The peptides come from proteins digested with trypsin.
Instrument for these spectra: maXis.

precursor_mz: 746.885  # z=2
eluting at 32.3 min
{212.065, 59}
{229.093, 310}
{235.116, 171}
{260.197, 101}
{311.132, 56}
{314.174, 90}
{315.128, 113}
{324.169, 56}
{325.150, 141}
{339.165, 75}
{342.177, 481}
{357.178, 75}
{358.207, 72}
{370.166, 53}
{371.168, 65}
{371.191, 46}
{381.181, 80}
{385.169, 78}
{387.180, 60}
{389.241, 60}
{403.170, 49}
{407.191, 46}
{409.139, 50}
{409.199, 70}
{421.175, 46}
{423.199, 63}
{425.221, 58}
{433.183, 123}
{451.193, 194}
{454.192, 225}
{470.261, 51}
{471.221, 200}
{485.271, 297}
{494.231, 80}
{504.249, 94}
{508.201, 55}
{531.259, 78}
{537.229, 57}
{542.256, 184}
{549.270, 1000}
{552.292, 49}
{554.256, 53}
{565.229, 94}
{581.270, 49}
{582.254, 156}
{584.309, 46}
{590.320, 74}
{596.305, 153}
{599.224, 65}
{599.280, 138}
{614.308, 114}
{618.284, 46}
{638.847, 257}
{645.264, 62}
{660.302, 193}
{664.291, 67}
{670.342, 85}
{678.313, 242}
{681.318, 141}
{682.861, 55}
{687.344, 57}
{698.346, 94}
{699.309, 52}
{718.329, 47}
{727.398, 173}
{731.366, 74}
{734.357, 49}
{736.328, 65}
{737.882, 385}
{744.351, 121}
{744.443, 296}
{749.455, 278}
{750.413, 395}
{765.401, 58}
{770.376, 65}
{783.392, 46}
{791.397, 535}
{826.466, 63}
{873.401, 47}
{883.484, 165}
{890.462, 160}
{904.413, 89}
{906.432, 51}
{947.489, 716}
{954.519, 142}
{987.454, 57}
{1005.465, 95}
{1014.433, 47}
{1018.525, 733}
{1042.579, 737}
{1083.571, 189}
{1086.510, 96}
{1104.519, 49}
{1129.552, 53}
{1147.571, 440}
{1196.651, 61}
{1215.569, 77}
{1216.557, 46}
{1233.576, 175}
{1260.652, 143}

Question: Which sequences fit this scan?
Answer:
#1 ESPHPDQITVEIK	near certain

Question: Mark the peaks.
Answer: 260.197 y2, 389.241 y3, 1042.579 y9, 590.320 y10^2, 638.847 y11^2, 451.193 b4, 904.413 b8, 1005.465 b9, 1104.519 b10, 1233.576 b11, 433.183 b4-H2O, 645.264 b6-H2O, 987.454 b9-H2O, 494.231 b9-H2O^2, 1086.510 b10-H2O, 1215.569 b11-H2O, 1216.557 b11-NH3, 423.199 a4, 737.882 p-H2O^2

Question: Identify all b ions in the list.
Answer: b4, b8, b9, b10 and b11.